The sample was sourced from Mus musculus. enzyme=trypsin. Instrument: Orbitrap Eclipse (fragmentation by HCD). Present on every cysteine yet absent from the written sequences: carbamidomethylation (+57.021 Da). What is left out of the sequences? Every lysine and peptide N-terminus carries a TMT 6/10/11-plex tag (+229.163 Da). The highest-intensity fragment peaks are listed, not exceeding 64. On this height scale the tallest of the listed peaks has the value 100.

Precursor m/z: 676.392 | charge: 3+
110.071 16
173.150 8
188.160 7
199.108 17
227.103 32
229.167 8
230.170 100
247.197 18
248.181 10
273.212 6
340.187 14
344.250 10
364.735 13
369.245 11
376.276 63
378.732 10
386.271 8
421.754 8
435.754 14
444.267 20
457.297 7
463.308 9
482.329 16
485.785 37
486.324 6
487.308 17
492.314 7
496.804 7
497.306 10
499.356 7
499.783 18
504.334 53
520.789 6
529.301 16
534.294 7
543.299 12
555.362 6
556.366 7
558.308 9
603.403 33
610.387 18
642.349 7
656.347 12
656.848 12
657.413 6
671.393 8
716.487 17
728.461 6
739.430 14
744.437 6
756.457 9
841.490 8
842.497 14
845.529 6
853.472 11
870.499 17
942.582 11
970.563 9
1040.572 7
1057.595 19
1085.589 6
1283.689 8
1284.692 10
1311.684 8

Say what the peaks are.
mz,ion
376.276,y1 +K
504.334,y2 +Q
603.403,y3 +V
716.487,y4 +L
845.529,y5 +E
942.582,y6 +P
386.271,b1 +R
499.356,b2 +L
756.457,b4 +QE
378.732,b4(2+)
870.499,b5 +N
435.754,b5(2+)
499.783,b6(2+) +Q
1085.589,b7 +S
543.299,b7(2+)
1311.684,b9 +PE
656.347,b9(2+)
486.324,y2-H2O
487.308,y2-NH3
482.329,b2-NH3
610.387,b3-NH3
739.430,b4-NH3
853.472,b5-NH3
534.294,b7-H2O(2+)
728.461,a4
1057.595,a7
1283.689,a9
199.108,internal PE-CO
227.103,internal PE
340.187,internal PEL
230.170,whole tag
656.848,b9(2+) isotope
1284.692,a9 isotope

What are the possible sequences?
RLQENQSPELVQK [almost certain, 99%]

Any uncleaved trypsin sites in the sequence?
Cleavage was missed after R1, for a total of 1.

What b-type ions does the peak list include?
b1, b2, b4, b5, b6, b7 and b9.

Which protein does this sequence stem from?
Protein OS-9 (Os9, Q8K2C7), residues 508 to 520.